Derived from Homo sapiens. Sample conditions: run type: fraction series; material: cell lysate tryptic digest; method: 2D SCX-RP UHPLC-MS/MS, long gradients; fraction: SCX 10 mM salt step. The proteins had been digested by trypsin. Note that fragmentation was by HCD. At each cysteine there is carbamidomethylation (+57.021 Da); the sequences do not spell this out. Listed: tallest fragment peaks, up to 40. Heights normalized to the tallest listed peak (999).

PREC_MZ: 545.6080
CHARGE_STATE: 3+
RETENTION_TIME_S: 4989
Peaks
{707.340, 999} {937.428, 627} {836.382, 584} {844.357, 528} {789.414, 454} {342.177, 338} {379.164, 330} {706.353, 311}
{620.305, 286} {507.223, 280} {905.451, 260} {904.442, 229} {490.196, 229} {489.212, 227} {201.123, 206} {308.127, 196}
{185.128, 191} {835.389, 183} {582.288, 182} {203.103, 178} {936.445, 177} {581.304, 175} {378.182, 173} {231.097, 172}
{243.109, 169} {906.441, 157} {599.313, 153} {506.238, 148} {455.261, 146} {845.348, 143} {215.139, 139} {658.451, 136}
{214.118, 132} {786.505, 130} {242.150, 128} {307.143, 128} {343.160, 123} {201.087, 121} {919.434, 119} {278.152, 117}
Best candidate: VNQIGSVTESLQ[+0.9840]ACK
Chance of being right: 50%
Lower-ranked matches: VNQIGSVTESIQ[+0.9840]ACK, probability 50%
Interpreted peaks (first sequence): 201.087 (int(Q[+0.9840]A)), 201.123 (int(VT)), 203.103 (int(TE-CO)), 214.118 (b2), 231.097 (int(TE)), 242.150 (int(QI)), 243.109 (int(NQ)), 307.143 (y2), 342.177 (b3), 378.182 (y3), 455.261 (b4), 489.212 (y4-H2O), 490.196 (y4-NH3), 507.223 (y4), 581.304 (b6-H2O), 582.288 (b6-NH3), 599.313 (b6), 620.305 (y5), 707.340 (y6), 836.382 (y7), 937.428 (y8)